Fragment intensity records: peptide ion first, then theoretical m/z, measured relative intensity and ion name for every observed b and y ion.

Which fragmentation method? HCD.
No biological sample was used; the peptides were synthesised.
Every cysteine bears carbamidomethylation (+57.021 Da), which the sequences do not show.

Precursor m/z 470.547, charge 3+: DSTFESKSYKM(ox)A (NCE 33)
(203.066,60) "b2"; (237.090,74) "y2"; (304.114,2) "b3"; (308.144,4) "y5^2"; (365.185,35) "y3"; (372.191,12) "y6^2"; (415.707,46) "y7^2"; (480.229,41) "y8^2"; (528.249,19) "y4"; (553.763,100) "y9^2";
(604.287,44) "y10^2"; (615.281,44) "y5"; (647.803,9) "y11^2"; (743.376,10) "y6"; (830.408,34) "y7"; (959.450,23) "y8"; (1106.519,2) "y9"

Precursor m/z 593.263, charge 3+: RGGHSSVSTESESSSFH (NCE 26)
(156.077,51) "y1"; (204.609,10) "b4^2"; (248.125,20) "b5^2"; (291.641,73) "b6^2"; (303.145,15) "y2"; (341.175,75) "b7^2"; (384.691,72) "b8^2"; (390.177,13) "y3"; (390.662,5) "y7^2"; (408.210,24) "b4";
(435.215,23) "b9^2"; (455.183,4) "y8^2"; (477.209,24) "y4"; (495.242,10) "b5"; (499.736,80) "b10^2"; (505.707,9) "y9^2"; (543.252,39) "b11^2"; (549.223,5) "y10^2"; (564.241,68) "y5"; (582.274,26) "b6";
(598.757,25) "y11^2"; (607.773,23) "b12^2"; (642.273,7) "y12^2"; (651.289,13) "b13^2"; (681.343,47) "b7"; (685.789,7) "y13^2"; (693.284,36) "y6"; (694.805,3) "b14^2"; (738.321,3) "b15^2"; (768.375,23) "b8";
(780.316,100) "y7"; (811.856,3) "b16^2"; (869.422,9) "b9"; (909.358,41) "y8"; (998.465,10) "b10"; (1010.406,33) "y9"; (1085.497,2) "b11"; (1097.438,53) "y10"; (1196.507,7) "y11"; (1283.539,2) "y12"

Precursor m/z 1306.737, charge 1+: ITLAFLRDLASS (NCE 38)
(215.139,79) "b2"; (328.223,53) "b3"; (399.260,100) "b4"; (546.329,49) "b5"; (648.331,17) "y6"; (659.413,10) "b6"; (761.415,13) "y7"; (815.514,34) "b7"; (908.484,11) "y8"; (930.541,75) "b8";
(979.521,6) "y9"; (1043.625,8) "b9"; (1092.605,11) "y10"; (1114.662,12) "b10"; (1193.652,6) "y11"; (1201.694,22) "b11"

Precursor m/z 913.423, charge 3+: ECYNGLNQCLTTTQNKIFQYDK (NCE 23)
(262.140,5) "y2"; (290.081,22) "b2"; (425.203,6) "y3"; (693.357,8) "y11^2"; (700.330,8) "y5"; (743.880,20) "y12^2"; (800.422,14) "y13^2"; (813.414,8) "y6"; (880.438,30) "y14^2"; (944.467,29) "y15^2";
(1001.489,99) "y16^2"; (1058.031,23) "y17^2"; (1086.541,100) "y18^2"; (1143.563,66) "y19^2"; (1225.094,60) "y20^2"; (1486.754,7) "y12"

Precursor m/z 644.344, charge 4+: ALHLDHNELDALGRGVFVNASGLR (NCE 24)
(175.119,3) "y1"; (185.128,6) "b2"; (252.150,3) "y5^2"; (309.172,7) "y6^2"; (322.187,18) "b3"; (344.182,5) "b6^2"; (345.224,9) "y3"; (358.706,5) "y7^2"; (401.204,24) "b7^2"; (432.257,37) "y4";
(435.271,5) "b4"; (465.725,81) "b8^2"; (467.237,2) "b13^3"; (503.294,23) "y5"; (519.271,2) "b14^3"; (522.267,43) "b9^2"; (538.278,2) "b15^3"; (548.978,2) "y16^3"; (550.298,5) "b5"; (571.301,12) "b16^3";
(579.781,43) "b10^2"; (615.299,29) "b11^2"; (616.847,35) "y12^2"; (617.337,69) "y6"; (620.323,18) "b17^3"; (653.346,11) "b18^3"; (671.841,9) "b12^2"; (673.389,26) "y13^2"; (675.692,5) "y19^3"; (687.357,10) "b6";
(691.361,13) "b19^3"; (708.907,41) "y14^2"; (714.035,10) "y20^3"; (715.040,11) "b20^3"; (716.405,8) "y7"; (751.729,32) "y21^3"; (766.421,100) "y15^2"; (778.402,2) "b14^2"; (797.416,35) "y22^3"; (801.400,3) "b7";
(822.963,51) "y16^2"; (856.447,17) "b16^2"; (863.473,4) "y8"; (887.484,16) "y17^2"; (929.982,38) "b17^2"; (944.505,6) "y18^2"; (979.516,16) "b18^2"; (1036.537,3) "b19^2"; (1043.527,3) "b9"; (1070.548,2) "y20^2"

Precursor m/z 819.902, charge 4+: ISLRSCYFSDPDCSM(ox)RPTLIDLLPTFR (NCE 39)
(175.119,36) "y1"; (201.123,21) "b2"; (260.648,13) "y4^2"; (322.187,10) "y2"; (423.235,10) "y3"; (470.309,9) "b4"; (520.288,100) "y4"; (557.341,4) "b5"; (633.372,21) "y5"; (683.348,3) "y17^3";
(717.371,25) "b6"; (721.430,5) "y12^2"; (746.456,37) "y6"; (838.464,3) "y14^2"; (861.483,26) "y7"; (880.435,31) "b7"; (974.567,11) "y8"; (975.992,6) "y16^2"; (1024.519,9) "y17^2"; (1027.503,9) "b8";
(1114.535,6) "b9"; (1229.562,50) "b10"; (1266.072,5) "b21^2"; (1285.751,11) "y11"; (1441.642,4) "b12"

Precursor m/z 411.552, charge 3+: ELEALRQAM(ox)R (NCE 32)
(175.119,41) "y1"; (243.134,9) "b2"; (322.154,7) "y2"; (339.179,26) "y5^2"; (393.191,10) "y3"; (395.721,38) "y6^2"; (431.240,97) "y7^2"; (495.761,100) "y8^2"; (552.303,10) "y9^2"

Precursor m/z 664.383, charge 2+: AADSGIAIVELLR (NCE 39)
(143.081,26) "b2"; (175.119,22) "y1"; (258.108,19) "b3"; (288.203,6) "y2"; (345.140,3) "b4"; (401.287,17) "y3"; (402.162,18) "b5"; (515.246,5) "b6"; (530.330,14) "y4"; (586.283,3) "b7";
(629.398,35) "y5"; (699.367,1) "b8"; (742.482,39) "y6"; (813.519,100) "y7"; (926.603,17) "y8"; (983.625,26) "y9"; (1070.657,17) "y10"; (1185.684,13) "y11"; (1256.721,1) "y12"

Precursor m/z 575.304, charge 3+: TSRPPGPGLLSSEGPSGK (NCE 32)
(147.113,1) "y1"; (189.087,4) "b2"; (194.613,1) "y4^2"; (204.134,6) "y2"; (221.624,1) "b4^2"; (287.645,1) "y6^2"; (291.166,3) "y3"; (298.661,2) "b6^2"; (331.161,1) "y7^2"; (345.188,9) "b3";
(347.188,3) "b7^2"; (374.677,2) "y8^2"; (375.698,24) "b8^2"; (388.219,17) "y4"; (431.219,2) "y9^2"; (432.240,50) "b9^2"; (442.241,1) "b4"; (445.241,40) "y5"; (487.761,1) "y10^2"; (488.782,20) "b10^2";
(532.298,6) "b11^2"; (564.798,4) "y12^2"; (574.283,16) "y6"; (575.814,1) "b12^2"; (596.315,26) "b6"; (640.336,1) "b13^2"; (641.836,1) "y14^2"; (661.315,38) "y7"; (668.846,1) "b14^2"; (690.362,4) "y15^2";
(717.373,1) "b15^2"; (748.347,100) "y8"; (750.389,51) "b8"; (760.889,1) "b16^2"; (768.412,8) "y16^2"; (811.928,6) "y17^2"; (861.431,31) "y9"; (863.473,58) "b9"; (974.515,3) "y10"; (976.557,5) "b10";
(1031.537,5) "y11"; (1063.589,1) "b11"; (1128.589,1) "y12"; (1185.611,1) "y13"

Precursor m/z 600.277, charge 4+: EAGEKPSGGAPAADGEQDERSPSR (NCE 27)
(201.087,2) "b2"; (366.193,6) "y6^2"; (442.709,2) "b10^2"; (487.736,2) "y8^2"; (491.235,1) "b11^2"; (505.566,100) "y14^3"; (529.245,2) "y15^3"; (580.768,10) "y10^2"; (628.621,1) "y19^3"; (638.282,16) "y11^2";
(671.319,2) "y20^3"; (673.800,25) "y12^2"; (709.319,23) "y13^2"; (733.340,6) "y22^3"; (757.020,2) "y23^3"; (757.845,45) "y14^2"; (793.364,1) "y15^2"; (813.374,2) "b9"; (850.385,1) "y17^2"; (884.411,10) "b10";
(942.428,2) "y19^2"